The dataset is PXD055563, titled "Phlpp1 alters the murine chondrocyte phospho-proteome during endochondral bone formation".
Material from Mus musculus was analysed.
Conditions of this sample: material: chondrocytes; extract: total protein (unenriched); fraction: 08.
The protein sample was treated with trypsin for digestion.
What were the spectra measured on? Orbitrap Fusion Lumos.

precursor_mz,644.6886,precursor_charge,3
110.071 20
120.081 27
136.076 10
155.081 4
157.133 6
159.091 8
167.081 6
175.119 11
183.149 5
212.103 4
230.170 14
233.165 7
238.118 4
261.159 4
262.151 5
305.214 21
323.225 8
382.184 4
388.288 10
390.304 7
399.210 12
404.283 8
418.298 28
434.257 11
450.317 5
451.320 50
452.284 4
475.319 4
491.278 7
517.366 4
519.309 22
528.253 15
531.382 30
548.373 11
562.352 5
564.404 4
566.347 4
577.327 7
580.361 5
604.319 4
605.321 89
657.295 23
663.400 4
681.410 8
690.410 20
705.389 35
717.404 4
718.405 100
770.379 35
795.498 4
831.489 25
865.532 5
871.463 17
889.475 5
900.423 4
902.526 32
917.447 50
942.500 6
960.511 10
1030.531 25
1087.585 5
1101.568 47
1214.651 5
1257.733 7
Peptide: (tmtpro)-EGNLIAIFLEEHSR
Certainty: 99%
Other candidates: none
PTMs: a TMTpro tag on the N-terminus
Elemental formula: C80[13C]7H139N21[15N]2O26
Monoisotopic mass: 1931.0437 Da
Intensity explained: 61%
Bond coverage: 13 of 13
From protein: Dynamin-binding protein (Dnmbp, Q6TXD4)
Residues: 1217-1230
Protein's organism: Mus musculus
Precursor neutral mass: 1931.044 Da
Order not shown by the fragments: none
Assigned peaks: y1 at 175.119, y2 at 262.151, y3 at 399.210, y4 at 528.253, y5 at 657.295, y6 at 770.379, y7 at 917.447, y8 at 1030.531, y9 at 1101.568, y10 at 1214.651, b1 at 434.257, b2 at 491.278, b3 at 605.321, b4 at 718.405, b5 at 831.489, b6 at 902.526, y3-NH3 at 382.184, y7-NH3 at 900.423, a3 at 577.327, a4 at 690.410, IF-CO internal at 233.165, IF internal at 261.159, imm. H at 110.071, imm. F at 120.081, tag ion at 305.214